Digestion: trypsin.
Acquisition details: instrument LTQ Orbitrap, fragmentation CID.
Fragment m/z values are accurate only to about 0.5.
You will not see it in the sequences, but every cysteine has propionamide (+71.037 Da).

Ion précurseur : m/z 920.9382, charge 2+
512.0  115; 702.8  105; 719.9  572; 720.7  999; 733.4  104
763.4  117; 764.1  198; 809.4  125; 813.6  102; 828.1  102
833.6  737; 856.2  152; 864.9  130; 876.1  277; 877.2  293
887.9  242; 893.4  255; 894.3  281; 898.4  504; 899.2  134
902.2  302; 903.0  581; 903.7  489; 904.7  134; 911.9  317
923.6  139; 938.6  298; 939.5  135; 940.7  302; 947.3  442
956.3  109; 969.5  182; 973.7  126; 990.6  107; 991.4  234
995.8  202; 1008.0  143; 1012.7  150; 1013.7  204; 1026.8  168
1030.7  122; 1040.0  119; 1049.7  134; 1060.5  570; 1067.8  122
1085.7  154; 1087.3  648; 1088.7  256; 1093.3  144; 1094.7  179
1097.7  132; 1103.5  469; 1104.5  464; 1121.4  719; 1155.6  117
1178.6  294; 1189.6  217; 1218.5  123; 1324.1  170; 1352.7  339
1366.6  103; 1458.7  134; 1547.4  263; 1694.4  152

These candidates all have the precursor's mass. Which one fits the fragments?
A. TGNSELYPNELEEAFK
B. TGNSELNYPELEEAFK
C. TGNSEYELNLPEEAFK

C, TGNSEYELNLPEEAFK. Counting the matched b and y ions gives 5 for A, 5 for B and 12 for C.

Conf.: almost certain
Identified fragments: 833.6: y7; 1121.4: b10; 1060.5: y9; 1103.5: b10-H2O; 947.3: y8; 1352.7: y11; 911.9: precursor-H2O++; 877.2: b8-NH3; 894.3: b8; 991.4: b9-NH3; 1189.6: y10; 764.1: b7-NH3; 1458.7: b13-H2O; 1218.5: b11; 763.4: b7-H2O